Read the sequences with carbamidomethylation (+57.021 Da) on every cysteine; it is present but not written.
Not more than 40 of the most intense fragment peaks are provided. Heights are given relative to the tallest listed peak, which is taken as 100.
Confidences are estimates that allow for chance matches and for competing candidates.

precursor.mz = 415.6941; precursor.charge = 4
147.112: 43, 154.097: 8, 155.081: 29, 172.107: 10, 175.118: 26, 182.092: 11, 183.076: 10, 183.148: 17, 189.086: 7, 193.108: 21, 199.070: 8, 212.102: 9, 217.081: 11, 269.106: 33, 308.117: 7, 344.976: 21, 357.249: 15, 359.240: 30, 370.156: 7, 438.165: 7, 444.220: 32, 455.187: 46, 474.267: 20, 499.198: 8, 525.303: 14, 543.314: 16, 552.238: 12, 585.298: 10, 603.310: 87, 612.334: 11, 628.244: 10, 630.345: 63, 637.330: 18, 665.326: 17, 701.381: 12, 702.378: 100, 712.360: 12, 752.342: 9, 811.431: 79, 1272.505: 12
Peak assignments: 147.112 -> y1; 269.106 -> b2; 370.156 -> b3; 499.198 -> b4; 628.244 -> b5; 1272.505 -> b11
Match: HMTEEPHGHTDAAVK
Confidence in the match: 90%
Chemical formula: C69H106N22O24S
Calculated mass: 1658.7471 Da
Precursor error: +0.1 ppm
Backbone bonds with an ion: 6 of 14
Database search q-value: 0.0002
Stretches of unproven order: H1-M2, P6-D11, A12-V14

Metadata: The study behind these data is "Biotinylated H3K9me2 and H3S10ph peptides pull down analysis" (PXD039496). Taxonomy: Mus musculus. The sample: strain: EGFP-SSC cell line; material: spermatogonial stem cell lysate; treatment: H3S10ph peptide bait; time: 48 h differentiation co-culture; extract: biotin-streptavidin peptide pull-down, on-bead digest. Cleaved with trypsin. The mass spectrometer was Orbitrap Fusion Lumos. The software merged each recognised isotope cluster into one peak at charge 1.